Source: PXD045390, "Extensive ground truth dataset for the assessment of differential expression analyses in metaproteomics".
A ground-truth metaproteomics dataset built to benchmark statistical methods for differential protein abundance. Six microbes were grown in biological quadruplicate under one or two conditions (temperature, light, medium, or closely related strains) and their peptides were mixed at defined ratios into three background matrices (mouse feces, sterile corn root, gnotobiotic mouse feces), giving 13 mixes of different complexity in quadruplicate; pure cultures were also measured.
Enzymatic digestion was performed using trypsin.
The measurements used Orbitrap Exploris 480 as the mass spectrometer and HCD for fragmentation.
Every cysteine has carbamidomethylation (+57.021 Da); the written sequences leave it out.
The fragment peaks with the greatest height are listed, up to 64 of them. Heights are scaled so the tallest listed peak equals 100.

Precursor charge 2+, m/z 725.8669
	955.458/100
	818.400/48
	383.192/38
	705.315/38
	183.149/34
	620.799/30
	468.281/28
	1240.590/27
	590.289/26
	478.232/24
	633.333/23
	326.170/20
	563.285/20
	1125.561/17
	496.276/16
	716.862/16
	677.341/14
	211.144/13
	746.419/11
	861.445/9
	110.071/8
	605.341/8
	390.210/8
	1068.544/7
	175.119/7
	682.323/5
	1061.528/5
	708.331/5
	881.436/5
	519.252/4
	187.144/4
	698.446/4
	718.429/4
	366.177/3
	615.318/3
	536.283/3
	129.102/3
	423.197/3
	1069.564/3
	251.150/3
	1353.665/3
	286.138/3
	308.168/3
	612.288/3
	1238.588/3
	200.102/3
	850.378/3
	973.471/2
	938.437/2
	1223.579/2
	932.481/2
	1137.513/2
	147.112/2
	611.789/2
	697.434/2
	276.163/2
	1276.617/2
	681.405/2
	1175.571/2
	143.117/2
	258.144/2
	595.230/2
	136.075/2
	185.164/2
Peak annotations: 175.119 -> y1; 276.163 -> y2; 390.210 -> y3; 519.252 -> y4; 590.289 -> y5; 705.315 -> y6; 818.400 -> y7; 955.458 -> y8; 478.232 -> y8²⁺; 1068.544 -> y9; 1125.561 -> y10; 563.285 -> y10²⁺; 1240.590 -> y11; 620.799 -> y11²⁺; 1353.665 -> y12; 677.341 -> y12²⁺; 211.144 -> b2; 326.170 -> b3; 383.192 -> b4; 496.276 -> b5; 633.333 -> b6; 746.419 -> b7; 861.445 -> b8; 932.481 -> b9; 1061.528 -> b10; 1175.571 -> b11; 1276.617 -> b12; 938.437 -> y8-NH3; 611.789 -> y11-H2O²⁺; 612.288 -> y11-NH3²⁺; 615.318 -> b6-H2O; 308.168 -> b6-H2O²⁺; 183.149 -> a2; 468.281 -> a5; 605.341 -> a6; 718.429 -> a7; 716.862 -> parent-H2O²⁺; 251.150 -> internal-IH; 286.138 -> internal-IDG; 366.177 -> internal-HLD; 423.197 -> internal-DGIH; 110.071 -> imm. H
Match: PIDGIHLDAENTR (prob. 99%)
PTMs: none; Formula: C61H99N19O22; Calculated monoisotopic mass: 1449.7212 Da; Bonds covered: 12 of 12; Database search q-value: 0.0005; Peptide ends: one end was not made by the enzyme; Order taken from the database: none